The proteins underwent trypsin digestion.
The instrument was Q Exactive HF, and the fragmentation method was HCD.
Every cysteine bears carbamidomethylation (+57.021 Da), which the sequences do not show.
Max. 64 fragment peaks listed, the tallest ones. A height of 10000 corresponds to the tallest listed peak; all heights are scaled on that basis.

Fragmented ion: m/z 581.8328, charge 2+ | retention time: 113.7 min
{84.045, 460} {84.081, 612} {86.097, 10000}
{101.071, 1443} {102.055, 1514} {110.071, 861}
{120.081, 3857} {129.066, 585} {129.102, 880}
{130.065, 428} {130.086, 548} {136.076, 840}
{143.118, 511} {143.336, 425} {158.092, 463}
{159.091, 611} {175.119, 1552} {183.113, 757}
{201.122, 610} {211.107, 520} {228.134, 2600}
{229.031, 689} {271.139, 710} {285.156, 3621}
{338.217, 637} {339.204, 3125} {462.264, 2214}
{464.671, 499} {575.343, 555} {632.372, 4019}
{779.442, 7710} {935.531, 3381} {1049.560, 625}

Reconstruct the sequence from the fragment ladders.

Given a precursor m/z of 581.8328 and a charge of 2+, the neutral mass equals 1161.651 Da.

y ladder, read from the C-terminal end, beginning with water plus a proton (19.018):
y1 175.119: +156.101 = R
y? 462.264: +287.145 = a mass that would fit M + R, or T + W
y? 575.343: +113.079 = L/I
y? 632.372: +57.029 = G
y? 779.442: +147.070 = F
y? 935.531: +156.089 = a mass that would fit R, or G + V
y? 1049.560: +114.029 = N
Gap between the last y ion and the whole peptide (MH+): 113.10 = L/I

b series, N-terminal end first, starting from the mass of a proton (1.007):
b2 228.134: +227.127 = a mass that would fit A + R, or L/I + N, or Q + V
b3 285.156: +57.022 = G

From b 285.156, y 779.442 and the neutral mass: 99.07 = V

Partial sequence: LNGVFGL[gap 287.145]R. Mass does not tell L from I, so L stands for either.

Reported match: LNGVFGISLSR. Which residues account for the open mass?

287.145: SLS, 287.148 by calculation
Peptide mass: 1161.651 Da (calculated).

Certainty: very high
Annotation: 86.097 = imm. L/I | 120.081 = imm. F | 158.092 = y1-NH3 | 175.119 = y1 | 183.113 = int. IS-H2O | 201.122 = int. IS | 211.107 = b2-NH3 | 228.134 = b2 | 271.139 = int. NGV | 285.156 = b3 | 462.264 = y4 | 575.343 = y5 | 632.372 = y6 | 779.442 = y7 | 935.531 = y9 | 1049.560 = y10